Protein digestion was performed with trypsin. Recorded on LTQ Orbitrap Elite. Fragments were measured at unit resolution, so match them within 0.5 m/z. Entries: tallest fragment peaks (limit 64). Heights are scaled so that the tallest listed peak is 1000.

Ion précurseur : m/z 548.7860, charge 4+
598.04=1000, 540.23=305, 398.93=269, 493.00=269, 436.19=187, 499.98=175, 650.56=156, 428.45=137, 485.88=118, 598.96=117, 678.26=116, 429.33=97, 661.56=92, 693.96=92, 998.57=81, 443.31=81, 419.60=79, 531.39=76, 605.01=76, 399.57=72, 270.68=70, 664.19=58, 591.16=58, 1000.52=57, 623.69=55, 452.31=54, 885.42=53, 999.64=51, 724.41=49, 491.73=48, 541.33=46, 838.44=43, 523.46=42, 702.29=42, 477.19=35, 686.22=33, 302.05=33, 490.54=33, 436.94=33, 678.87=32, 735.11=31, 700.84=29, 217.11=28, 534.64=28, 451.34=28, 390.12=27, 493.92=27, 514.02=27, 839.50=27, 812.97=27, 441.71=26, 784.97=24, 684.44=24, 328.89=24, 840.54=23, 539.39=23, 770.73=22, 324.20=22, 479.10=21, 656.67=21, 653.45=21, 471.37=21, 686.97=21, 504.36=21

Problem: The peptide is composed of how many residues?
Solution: 18 residues.

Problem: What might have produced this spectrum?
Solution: LMEHVDLC(cam)PLLFAIPHMR [very high]

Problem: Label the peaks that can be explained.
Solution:
| m/z | ion |
|---|---|
| 443.31 | y(3) |
| 540.23 | y(4) |
| 653.45 | y(5) |
| 724.41 | y(6) |
| 436.19 | y(7)^2 |
| 493.00 | y(8)^2 |
| 598.04 | y(10)^2 |
| 398.93 | y(10)^3 |
| 678.26 | y(11)^2 |
| 693.96 | y(17)^3 |
| 838.44 | b(7) |
| 998.57 | b(8) |
| 499.98 | b(8)^2 |
| 605.01 | b(10)^2 |
| 661.56 | b(11)^2 |
| 541.33 | y(4) iso1 |
| 839.50 | b(7) iso1 |
| 999.64 | b(8) iso1 |